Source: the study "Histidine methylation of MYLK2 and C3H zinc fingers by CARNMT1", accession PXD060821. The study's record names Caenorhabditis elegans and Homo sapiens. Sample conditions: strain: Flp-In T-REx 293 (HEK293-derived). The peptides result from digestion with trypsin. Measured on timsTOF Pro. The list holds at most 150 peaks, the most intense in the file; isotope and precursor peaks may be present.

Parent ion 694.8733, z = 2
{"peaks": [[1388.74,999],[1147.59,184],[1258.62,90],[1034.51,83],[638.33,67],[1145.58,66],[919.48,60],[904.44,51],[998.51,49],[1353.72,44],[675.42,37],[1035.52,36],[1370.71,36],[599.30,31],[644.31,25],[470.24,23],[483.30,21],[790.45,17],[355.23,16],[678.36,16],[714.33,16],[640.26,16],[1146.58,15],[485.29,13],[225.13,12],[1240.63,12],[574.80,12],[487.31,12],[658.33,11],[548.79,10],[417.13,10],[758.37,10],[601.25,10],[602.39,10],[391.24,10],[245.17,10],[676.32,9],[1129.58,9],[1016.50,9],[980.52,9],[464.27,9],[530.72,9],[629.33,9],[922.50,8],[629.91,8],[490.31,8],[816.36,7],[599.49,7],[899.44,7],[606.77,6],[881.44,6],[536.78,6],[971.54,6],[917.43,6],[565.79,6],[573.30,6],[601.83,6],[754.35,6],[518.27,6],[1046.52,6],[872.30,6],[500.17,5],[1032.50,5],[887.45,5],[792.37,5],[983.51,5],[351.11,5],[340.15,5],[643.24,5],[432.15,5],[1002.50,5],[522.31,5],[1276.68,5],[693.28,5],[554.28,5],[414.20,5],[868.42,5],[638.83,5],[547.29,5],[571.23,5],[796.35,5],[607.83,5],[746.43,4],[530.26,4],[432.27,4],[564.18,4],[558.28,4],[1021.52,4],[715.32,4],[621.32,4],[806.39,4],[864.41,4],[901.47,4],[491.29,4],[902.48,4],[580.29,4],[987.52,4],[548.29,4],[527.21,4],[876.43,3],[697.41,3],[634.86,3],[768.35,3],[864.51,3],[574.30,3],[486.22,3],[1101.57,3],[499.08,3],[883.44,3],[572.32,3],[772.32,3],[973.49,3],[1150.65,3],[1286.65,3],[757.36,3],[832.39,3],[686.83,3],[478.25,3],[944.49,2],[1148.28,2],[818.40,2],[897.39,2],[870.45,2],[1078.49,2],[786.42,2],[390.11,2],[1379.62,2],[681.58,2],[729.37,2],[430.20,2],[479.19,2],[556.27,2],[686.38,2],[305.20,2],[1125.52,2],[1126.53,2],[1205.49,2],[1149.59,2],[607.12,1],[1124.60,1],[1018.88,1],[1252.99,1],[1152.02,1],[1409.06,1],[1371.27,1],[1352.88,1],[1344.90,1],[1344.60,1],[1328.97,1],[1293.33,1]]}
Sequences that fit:
* IQIDEDGKVFPK: 99%
Elemental formula: C63H101N15O20; Theoretical neutral mass: 1387.7347 Da; Bonds covered: 9 of 11; Protein match: Centromere protein P (CENPP, Q6IPU0); Residues: 224-235; Measured neutral mass: 1387.732 Da; Stretches of unproven order: G7-K8, P11-K12
Fragment matches: 391.24 y3 +FPK, 490.31 y4 +V, 675.42 y6 +GK, 790.45 y7 +D, 919.48 y8 +E, 1034.51 y9 +D, 1147.59 y10 +I, 638.33 y11++ +Q, 355.23 b3 +IQI, 599.30 b5 +DE, 714.33 b6 +D, 899.44 b8 +GK, 998.51 b9 +V, 1145.58 b10 +F, 573.30 b10++, 901.47 y8-H2O, 1016.50 y9-H2O, 1129.58 y10-H2O, 565.79 y10-NH3++, 1258.62 y11-NH3, 629.33 y11-H2O++, 881.44 b8-H2O, 980.52 b9-H2O, 1388.74 precursor, 486.22 internal-QIDE, 902.48 y8-H2O M+1, 1035.52 y9 M+1, 1146.58 b10 M+1